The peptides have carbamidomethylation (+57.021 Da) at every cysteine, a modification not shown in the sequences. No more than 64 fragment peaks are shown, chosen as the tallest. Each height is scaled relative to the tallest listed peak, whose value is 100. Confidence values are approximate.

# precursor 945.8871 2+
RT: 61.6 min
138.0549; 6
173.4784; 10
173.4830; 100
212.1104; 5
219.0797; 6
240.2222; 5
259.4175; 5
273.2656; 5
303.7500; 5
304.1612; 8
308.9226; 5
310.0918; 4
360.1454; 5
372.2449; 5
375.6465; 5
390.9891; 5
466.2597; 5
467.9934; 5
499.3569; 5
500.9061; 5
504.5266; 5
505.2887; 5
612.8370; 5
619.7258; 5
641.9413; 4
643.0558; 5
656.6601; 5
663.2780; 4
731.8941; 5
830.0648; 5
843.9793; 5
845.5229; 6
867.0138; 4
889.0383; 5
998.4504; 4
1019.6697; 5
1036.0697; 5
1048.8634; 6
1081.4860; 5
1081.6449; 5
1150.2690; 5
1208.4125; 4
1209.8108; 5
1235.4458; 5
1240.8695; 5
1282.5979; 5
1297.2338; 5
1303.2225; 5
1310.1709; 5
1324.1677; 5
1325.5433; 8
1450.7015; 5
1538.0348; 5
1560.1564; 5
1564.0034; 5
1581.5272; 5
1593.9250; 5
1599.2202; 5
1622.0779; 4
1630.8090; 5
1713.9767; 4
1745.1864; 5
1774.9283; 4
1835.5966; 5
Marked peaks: 304.1612 [y2], 663.2780 [y12++], 219.0797 [b2], 1325.5433 [b13]
First choice: AM[Oxidation]EFAGSAIEGMNM[Oxidation]DER [45%] or AM[Oxidation]EFAGSAIEGM[Oxidation]NMDER [45%]
Positional isomers that this scan does not fully resolve.
Source protein: Aconitase/3-isopropylmalate dehydratase large subunit alpha/beta/alpha domain-containing protein (CHLRE_01g004500v5, A8JG03)
Species: Chlamydomonas reinhardtii

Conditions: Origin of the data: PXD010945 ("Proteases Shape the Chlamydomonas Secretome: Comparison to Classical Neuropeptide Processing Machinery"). Biological source: Chlamydomonas reinhardtii. The sample: material: soluble secretome of mating gametes; extract: SDS-PAGE gel slice, tryptic digest. Proteins were digested with trypsin. Data were collected with HCD fragmentation on Orbitrap Fusion.